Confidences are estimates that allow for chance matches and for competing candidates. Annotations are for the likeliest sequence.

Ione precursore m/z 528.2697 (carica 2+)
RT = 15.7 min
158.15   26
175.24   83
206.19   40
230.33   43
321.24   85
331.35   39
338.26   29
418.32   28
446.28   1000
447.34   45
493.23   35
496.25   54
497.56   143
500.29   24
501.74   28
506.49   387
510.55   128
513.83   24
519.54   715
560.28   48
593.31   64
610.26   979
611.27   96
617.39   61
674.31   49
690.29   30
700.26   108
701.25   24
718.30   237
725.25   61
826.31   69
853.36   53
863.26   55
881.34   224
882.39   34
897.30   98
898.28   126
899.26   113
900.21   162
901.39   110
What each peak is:
mz,ion
175.24,y1
338.26,y2
496.25,y4
610.26,y5
725.25,y6
331.35,b1
446.28,b2
560.28,b3
617.39,b4
718.30,b5
881.34,b6
158.15,y1-NH3
321.24,y2-NH3
593.31,y5-NH3
700.26,b5-H2O
863.26,b6-H2O
418.32,a2
690.29,a5
853.36,a6
519.54,prec-H2O 2+
447.34,b2 isotope
611.27,y5 isotope
882.39,b6 isotope
Putative IDs:
1. [+229.1629]-TDNGTYR | 0.99
Formula: C41[13C]4H71N12[15N]O16
Calculated monoisotopic mass: 1054.5246 Da
Precursor error: +0.2 ppm
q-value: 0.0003
Measured neutral mass: 1054.525 Da

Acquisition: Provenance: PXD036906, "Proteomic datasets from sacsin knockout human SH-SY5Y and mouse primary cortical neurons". Sample organism: Mus musculus. Protein cleavage by trypsin. Acquired with CID fragmentation. The fragment scans are low resolution (about ±0.5 m/z).